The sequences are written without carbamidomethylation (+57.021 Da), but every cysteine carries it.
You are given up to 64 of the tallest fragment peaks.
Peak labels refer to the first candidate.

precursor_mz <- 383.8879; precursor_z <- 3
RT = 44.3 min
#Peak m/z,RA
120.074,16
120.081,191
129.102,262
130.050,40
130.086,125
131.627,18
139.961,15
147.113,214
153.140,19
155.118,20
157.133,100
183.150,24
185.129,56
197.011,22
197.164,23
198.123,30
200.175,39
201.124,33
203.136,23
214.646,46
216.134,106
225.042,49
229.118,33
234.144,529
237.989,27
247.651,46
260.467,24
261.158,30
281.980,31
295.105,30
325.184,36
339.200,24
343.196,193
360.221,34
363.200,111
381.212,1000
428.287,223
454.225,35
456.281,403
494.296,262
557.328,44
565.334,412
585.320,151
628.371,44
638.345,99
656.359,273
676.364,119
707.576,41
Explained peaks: Imm-F (120.081); y_1-H2O (129.102); y_1-NH3 (130.086); y_1 (147.113); AI-CO internal (157.133); AI internal (185.129); a_2 (200.175); DI-CO internal (201.124); y_2-H2O (216.134); DI internal (229.118); y_2 (234.144); y_4++ (247.651); IF internal (261.158); b_3-H2O (325.184); b_3 (343.196); y_3-H2O (363.200); y_3 (381.212); a_4 (428.287); b_4 (456.281); y_4 (494.296); a_5 (557.328); y_5 (565.334); b_5 (585.320); b_6-H2O (638.345); b_6 (656.359); y_6-H2O (676.364)
Best candidate: KVDIEAIFSK (prob. 99%)
Modifications: none; Chemical formula: C53H88N12O16; Precursor mass error: -2.0 ppm; Explained intensity: 89%; Protein match: RNA-binding Raly-like protein (RALYL, Q86SE5); Protein's organism: Homo sapiens; Measured neutral mass: 1148.642 Da; Stretches of unproven order: K1-D3

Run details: Sample: Homo sapiens. The protein sample was treated with trypsin for digestion. Fragmentation method: HCD.